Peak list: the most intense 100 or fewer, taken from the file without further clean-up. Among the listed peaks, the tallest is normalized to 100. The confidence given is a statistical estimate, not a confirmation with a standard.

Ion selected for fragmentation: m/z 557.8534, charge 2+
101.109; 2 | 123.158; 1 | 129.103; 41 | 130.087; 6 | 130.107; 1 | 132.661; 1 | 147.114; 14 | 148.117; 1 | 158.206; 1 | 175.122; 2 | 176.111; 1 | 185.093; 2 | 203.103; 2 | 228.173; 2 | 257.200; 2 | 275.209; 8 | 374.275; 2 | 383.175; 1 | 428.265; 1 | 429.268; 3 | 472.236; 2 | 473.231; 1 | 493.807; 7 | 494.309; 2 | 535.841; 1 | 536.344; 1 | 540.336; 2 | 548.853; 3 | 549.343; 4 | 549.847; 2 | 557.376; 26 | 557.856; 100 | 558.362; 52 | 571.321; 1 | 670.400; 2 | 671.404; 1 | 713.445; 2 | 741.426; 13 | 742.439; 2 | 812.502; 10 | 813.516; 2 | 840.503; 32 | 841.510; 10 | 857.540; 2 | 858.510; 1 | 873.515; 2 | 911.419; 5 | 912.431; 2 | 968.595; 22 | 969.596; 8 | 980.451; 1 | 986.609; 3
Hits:
* TAIREVAVKK [very high, 99%]
Modifications: none | Chemical formula: C49H91N15O14 | Monoisotopic mass: 1113.6870 Da | Mass error: +4.7 ppm | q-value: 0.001 | Species: Acididesulfobacillus acetoxydans | Observed mass: 1113.692 Da | Stretches of unproven order: T1-E5
Explained peaks: precursor++ 557.856, precursor++ isotope 558.362, y1-H2O+ 129.103, b8+ 840.503, b9+ 968.595, y1+ 147.114, b7+ 741.426, b8+ isotope 841.510, y7-NH3+ 812.502, y2+ 275.209, b9+ isotope 969.596, y1-NH3+ 130.087, precursor-NH3++ 549.343, precursor-H2O++ 548.853, y2-H2O+ 257.200, VK internal 228.173, precursor-NH3++ isotope 549.847, y3+ 374.275, b6+ 670.400, imm. K 101.109, y1+ isotope 148.117, b5+ 571.321, b6+ isotope 671.404, y1-H2O+ isotope 130.107

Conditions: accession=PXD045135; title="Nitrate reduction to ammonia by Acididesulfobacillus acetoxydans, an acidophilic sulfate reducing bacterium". The biological material was derived from Acididesulfobacillus acetoxydans. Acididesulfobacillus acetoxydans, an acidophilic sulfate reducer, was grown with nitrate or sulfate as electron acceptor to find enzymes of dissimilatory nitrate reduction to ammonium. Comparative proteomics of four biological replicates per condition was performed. Sample conditions: strain: DSM 29876; material: cells; medium: anoxic basal medium with glycerol and yeast extract; time: mid-exponential phase; treatment: nitrate as electron acceptor (20 mM nitrate). The digest was prepared with trypsin. Fragment spectra were generated by HCD and measured on Orbitrap Exploris 480.